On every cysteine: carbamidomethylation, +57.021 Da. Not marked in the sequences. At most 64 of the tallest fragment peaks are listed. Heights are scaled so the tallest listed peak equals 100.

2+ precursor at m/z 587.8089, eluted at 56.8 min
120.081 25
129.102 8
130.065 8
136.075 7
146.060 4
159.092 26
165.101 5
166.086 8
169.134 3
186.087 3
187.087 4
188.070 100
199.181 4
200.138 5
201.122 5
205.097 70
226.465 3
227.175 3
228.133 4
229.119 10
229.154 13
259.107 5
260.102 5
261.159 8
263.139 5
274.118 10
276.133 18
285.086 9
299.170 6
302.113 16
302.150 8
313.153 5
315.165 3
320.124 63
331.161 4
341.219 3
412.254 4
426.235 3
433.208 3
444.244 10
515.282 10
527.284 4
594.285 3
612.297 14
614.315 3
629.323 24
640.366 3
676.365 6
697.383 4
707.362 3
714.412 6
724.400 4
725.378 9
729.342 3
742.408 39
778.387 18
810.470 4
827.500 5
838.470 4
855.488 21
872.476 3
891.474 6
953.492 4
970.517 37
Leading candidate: KSDIANILDW
Reliability: confident
Molecular formula: C53H83N13O17; Explained intensity: 58%; Bond coverage: 7 of 9; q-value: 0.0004; From protein: Replication factor C subunit 5 (RFC5, P40937); Position in protein: 244-253; Taxon: Homo sapiens
Fragment assignments:
| m/z | ion |
|---|---|
| 159.092 | imm. W |
| 186.087 | internal AN |
| 187.087 | y1-H2O |
| 199.181 | internal IL-CO |
| 200.138 | internal NI-CO |
| 201.122 | internal DI-CO |
| 205.097 | y1 |
| 227.175 | internal IL |
| 228.133 | internal NI |
| 229.119 | internal DI |
| 299.170 | internal IAN |
| 302.113 | y2-H2O |
| 313.153 | b3-H2O |
| 315.165 | b6 2+ |
| 320.124 | y2 |
| 331.161 | b3 |
| 341.219 | internal NIL |
| 412.254 | internal IANI |
| 426.235 | b4-H2O |
| 433.208 | y3 |
| 444.244 | b4 |
| 515.282 | b5 |
| 612.297 | b6-NH3 |
| 629.323 | b6 |
| 714.412 | a7 |
| 724.400 | b7-H2O |
| 725.378 | b7-NH3 |
| 742.408 | b7 |
| 827.500 | a8 |
| 838.470 | b8-NH3 |
| 855.488 | b8 |
| 953.492 | b9-NH3 |
| 970.517 | b9 |

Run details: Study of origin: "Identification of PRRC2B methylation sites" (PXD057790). Sample organism: Homo sapiens. The digest was prepared with chymotrypsin. Instrument = Q Exactive; fragmentation = HCD.